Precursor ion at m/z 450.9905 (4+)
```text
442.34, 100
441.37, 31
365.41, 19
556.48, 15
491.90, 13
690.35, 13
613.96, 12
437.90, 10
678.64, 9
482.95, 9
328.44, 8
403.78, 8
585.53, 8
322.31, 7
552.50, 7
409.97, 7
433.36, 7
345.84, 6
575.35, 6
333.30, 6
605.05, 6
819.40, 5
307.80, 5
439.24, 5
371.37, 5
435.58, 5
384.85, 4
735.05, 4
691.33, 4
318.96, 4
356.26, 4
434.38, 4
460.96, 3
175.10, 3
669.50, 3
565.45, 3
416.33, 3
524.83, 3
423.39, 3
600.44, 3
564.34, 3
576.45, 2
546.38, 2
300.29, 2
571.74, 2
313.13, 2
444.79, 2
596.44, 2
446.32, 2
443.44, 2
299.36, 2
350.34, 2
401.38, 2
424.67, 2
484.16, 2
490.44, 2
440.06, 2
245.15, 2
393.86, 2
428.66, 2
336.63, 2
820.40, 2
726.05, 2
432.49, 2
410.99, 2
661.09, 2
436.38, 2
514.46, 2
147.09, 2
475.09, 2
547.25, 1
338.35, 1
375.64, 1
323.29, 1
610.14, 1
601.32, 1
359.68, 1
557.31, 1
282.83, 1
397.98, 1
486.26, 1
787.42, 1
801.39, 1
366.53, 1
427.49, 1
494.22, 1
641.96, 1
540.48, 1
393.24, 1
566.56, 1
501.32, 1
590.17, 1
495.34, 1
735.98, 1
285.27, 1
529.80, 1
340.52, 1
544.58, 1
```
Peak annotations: b8++ = 441.37, b10++ = 556.48, b9++ = 491.90, y5+ = 690.35, b11++ = 613.96, b12++ = 678.64, b9-H2O++ = 482.95, b9+++ = 328.44, y4+ = 575.35, y2+ = 333.30, y6+ = 819.40, b7++ = 384.85, b13++ = 735.05, y5+ M+1 = 691.33, y4+ M+1 = 576.45, y3+ = 446.32, y6+ M+1 = 820.40
Suggested sequence: KKEDIPGLTEDELWK
Estimated confidence: confident
Lower-ranked matches: n/a
Modified residues: none
Elemental formula: C81H129N19O27
Error: +1.3 ppm
Matched intensity: 31%
Order taken from the database: K1-G7, W14-K15

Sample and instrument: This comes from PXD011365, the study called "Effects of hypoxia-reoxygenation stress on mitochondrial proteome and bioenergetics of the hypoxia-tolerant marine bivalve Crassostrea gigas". The material is from Magallana gigas. Conditions of this sample: material: gill mitochondria; extract: phosphoprotein-enriched mitochondrial proteins. The proteins were cleaved with trypsin. Fragments were measured at unit resolution, so match them within 0.5 m/z.